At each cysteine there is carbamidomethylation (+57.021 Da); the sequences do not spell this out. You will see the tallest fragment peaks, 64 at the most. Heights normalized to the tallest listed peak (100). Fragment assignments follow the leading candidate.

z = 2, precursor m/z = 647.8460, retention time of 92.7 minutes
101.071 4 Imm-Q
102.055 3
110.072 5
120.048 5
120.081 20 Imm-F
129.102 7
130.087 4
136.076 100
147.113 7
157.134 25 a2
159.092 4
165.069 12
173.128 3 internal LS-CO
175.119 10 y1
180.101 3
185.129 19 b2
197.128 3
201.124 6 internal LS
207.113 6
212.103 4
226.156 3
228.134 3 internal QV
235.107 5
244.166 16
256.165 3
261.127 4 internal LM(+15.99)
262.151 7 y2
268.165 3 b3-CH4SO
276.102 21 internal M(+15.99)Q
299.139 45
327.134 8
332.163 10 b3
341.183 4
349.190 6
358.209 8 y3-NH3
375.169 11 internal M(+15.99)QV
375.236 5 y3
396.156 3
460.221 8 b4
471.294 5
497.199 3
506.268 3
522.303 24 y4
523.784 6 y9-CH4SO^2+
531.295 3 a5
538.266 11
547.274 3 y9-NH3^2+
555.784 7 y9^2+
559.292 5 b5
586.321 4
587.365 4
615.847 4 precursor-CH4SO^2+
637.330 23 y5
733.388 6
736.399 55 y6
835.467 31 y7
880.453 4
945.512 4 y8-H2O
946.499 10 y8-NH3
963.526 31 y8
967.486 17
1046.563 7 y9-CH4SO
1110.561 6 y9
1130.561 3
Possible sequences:
1. ALM(+15.99)QVVDFLSR	confident, 99%
Elemental formula: C57H95N15O17S | Precursor mass error: +1.8 ppm | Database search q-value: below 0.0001 | Protein match: NIF3-like protein 1 (NIF3L1, Q9GZT8) | Organism: Homo sapiens | Observed mass: 1293.677 Da
Probably co-isolated: YYSFFDLNPK/2 at m/z 647.32, with y1 (147.113); y2 (244.166); b2 (327.134); y4 (471.294); y5 (586.321); y6 (733.388); y7 (880.453); y8 (967.486)

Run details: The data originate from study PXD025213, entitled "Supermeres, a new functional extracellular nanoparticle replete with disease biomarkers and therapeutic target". The sample was prepared from Homo sapiens. The proteins were cleaved with trypsin. Spectra were acquired by HCD fragmentation; the instrument was Q Exactive Plus.